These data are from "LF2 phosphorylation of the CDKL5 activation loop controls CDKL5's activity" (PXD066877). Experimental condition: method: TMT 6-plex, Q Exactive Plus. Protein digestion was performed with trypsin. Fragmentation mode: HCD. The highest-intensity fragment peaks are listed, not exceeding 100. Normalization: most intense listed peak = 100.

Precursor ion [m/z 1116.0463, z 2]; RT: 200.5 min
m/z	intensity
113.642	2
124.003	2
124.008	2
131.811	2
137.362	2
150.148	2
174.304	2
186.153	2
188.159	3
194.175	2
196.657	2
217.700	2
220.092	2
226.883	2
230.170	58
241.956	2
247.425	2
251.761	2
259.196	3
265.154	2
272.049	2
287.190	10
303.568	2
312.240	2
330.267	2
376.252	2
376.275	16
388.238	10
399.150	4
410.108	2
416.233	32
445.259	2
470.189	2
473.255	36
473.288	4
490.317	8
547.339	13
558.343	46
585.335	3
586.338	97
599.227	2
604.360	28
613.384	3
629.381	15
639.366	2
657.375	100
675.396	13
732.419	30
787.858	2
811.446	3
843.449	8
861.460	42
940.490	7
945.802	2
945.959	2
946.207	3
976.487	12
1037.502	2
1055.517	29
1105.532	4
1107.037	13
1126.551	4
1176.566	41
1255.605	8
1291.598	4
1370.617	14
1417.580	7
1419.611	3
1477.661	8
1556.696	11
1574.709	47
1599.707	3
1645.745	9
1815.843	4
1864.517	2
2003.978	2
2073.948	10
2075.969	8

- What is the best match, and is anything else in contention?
  - [TMT6plex]-GEGLAPGEDAEDEGAGGNK[TMT6plex] (prob. 99%)

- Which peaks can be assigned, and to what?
  y1 = 376.275, y2 = 490.317, y3 = 547.339, y4 = 604.360, y5 = 675.396, y6 = 732.419, y7 = 861.460, y8 = 976.487, y9 = 1105.532, y10 = 1176.566, y11 = 1291.598, y13 = 1477.661, y14 = 1574.709, y14++ = 787.858, y15 = 1645.745, y17 = 1815.843, b1 = 287.190, b2 = 416.233, b3 = 473.255, b4 = 586.338, b5 = 657.375, b7 = 811.446, b8 = 940.490, b9 = 1055.517, b10 = 1126.551, b11 = 1255.605, b12 = 1370.617, b14 = 1556.696, y2-NH3 = 473.288, y7-H2O = 843.449, b5-H2O = 639.366, b9-H2O = 1037.502, a1 = 259.196, a2 = 388.238, a3 = 445.259, a4 = 558.343, a5 = 629.381, precursor-H2O++ = 1107.037, int. PGED = 399.150, int. PGEDA = 470.189, int. PGEDAE = 599.227, cleaved tag = 230.170

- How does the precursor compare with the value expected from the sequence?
  Referenced to the computed m/z of 1116.0450, the error is +1.1 ppm.